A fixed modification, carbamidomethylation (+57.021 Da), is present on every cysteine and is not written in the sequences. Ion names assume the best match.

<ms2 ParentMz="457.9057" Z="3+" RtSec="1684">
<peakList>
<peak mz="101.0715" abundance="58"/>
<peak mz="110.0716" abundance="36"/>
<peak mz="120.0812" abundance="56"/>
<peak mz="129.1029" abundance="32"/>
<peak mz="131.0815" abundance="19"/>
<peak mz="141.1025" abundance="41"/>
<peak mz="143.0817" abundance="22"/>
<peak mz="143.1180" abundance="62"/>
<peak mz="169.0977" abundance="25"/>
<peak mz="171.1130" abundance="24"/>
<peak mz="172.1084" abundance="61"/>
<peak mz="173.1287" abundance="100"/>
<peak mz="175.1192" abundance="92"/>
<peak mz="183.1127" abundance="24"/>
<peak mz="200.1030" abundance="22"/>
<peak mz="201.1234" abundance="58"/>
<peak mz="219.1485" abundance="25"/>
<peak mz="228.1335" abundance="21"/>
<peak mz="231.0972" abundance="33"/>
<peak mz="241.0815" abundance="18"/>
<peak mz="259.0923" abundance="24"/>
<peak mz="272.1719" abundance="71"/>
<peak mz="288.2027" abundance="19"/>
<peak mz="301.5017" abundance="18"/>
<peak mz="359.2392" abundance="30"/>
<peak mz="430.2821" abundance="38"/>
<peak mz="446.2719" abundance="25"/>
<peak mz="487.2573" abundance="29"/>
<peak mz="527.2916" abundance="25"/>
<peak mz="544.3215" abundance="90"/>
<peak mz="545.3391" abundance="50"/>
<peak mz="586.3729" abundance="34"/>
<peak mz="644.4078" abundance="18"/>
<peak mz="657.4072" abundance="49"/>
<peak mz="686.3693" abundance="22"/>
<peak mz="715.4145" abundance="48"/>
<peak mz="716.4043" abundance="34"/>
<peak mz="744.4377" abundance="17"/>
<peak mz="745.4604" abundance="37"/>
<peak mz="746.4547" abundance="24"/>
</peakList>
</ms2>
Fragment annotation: 175.12: y1+ +R, 487.26: y5+, 201.12: b2+ +TV, 183.11: b2-H2O+, 173.13: a2+, 110.07: immonium H, 120.08: immonium F
Best match: TVFVTEAHGPASR (90%)
Modified residues: none
Precursor mass error: +0.7 ppm
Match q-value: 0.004
Protein: Transcription-repair-coupling factor (mfd, A0ABY6I6C4)
Protein positions: 410-422
Neutral mass: 1370.695 Da

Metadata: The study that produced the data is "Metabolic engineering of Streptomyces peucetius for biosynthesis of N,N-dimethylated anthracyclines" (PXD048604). The biological material was derived from Streptomyces peucetius subsp. caesius. Cleaved with trypsin. Spectra from Q Exactive HF, fragmentation method HCD.